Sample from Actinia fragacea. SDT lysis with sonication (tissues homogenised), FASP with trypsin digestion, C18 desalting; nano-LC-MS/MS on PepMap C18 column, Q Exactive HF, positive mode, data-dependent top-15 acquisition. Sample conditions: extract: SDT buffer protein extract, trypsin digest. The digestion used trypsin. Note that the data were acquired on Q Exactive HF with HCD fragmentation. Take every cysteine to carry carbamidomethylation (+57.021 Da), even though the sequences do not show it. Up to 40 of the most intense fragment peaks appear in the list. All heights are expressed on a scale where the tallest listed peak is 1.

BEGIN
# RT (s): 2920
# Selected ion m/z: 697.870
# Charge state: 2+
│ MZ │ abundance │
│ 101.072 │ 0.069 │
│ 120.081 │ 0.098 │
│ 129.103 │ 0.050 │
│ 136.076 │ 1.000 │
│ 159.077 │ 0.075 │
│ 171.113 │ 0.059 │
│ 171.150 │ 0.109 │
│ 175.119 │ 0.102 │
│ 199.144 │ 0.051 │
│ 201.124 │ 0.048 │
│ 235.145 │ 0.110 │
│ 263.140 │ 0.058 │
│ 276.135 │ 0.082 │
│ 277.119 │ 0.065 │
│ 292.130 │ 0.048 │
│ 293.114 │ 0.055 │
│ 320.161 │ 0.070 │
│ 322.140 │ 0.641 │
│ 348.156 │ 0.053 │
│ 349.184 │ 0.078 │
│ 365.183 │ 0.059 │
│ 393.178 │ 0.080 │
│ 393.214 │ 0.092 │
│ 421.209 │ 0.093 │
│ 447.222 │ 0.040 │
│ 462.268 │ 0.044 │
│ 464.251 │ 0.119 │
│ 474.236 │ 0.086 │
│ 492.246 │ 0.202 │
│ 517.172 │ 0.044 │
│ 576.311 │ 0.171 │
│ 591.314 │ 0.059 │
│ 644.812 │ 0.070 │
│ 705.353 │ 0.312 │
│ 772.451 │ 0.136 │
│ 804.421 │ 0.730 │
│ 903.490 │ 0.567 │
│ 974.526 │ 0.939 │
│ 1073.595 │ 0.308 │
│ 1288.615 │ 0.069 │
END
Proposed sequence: TGYVAVVENLSSR (0.99)
Chemical formula: C60H99N17O21 | Explained intensity: 86% | Cleavages seen: 10 of 12 | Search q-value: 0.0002 | Precursor neutral mass: 1393.725 Da | Order not shown by the fragments: T1-G2
Peak annotations: 136.076: imm Y, 159.077: b2, 171.113: internal-VA, 171.150: internal-VV-CO, 175.119: y1, 199.144: internal-VV, 201.124: internal-LS, 235.145: internal-YV-CO, 263.140: internal-YV, 320.161: internal-GYV, 322.140: b3, 349.184: y3, 393.214: a4, 421.209: b4, 462.268: y4, 464.251: a5, 474.236: b5-H2O, 492.246: b5, 576.311: y5, 591.314: b6, 705.353: y6, 804.421: y7, 903.490: y8, 974.526: y9, 1073.595: y10